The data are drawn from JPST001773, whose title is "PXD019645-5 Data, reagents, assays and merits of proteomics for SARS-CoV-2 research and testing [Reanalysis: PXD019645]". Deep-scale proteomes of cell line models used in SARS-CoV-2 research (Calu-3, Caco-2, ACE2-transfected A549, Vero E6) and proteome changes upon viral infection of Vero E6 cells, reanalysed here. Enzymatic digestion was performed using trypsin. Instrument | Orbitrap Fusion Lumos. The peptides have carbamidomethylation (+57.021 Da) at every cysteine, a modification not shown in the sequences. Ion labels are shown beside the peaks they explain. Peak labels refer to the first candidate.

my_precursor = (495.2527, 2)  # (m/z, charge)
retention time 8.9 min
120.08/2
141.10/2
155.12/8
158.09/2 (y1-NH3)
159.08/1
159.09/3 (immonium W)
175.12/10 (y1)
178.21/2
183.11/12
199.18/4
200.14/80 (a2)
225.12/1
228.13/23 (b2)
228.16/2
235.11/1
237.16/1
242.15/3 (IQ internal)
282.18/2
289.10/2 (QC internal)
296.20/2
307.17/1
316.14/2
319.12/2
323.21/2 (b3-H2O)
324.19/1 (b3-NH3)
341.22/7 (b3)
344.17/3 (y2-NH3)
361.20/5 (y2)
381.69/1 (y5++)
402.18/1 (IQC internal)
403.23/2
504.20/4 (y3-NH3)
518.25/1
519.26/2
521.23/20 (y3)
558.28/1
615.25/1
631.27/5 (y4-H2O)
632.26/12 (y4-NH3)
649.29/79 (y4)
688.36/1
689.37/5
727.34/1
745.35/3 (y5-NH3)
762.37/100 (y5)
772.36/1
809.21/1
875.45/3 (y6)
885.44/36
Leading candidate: NLIQCWR
Confidence: 0.99
Mods: only the fixed ones; Theoretical neutral mass: 988.4913 Da; Intensity explained: 79%; Bonds covered: 6 of 6; Order taken from the database: none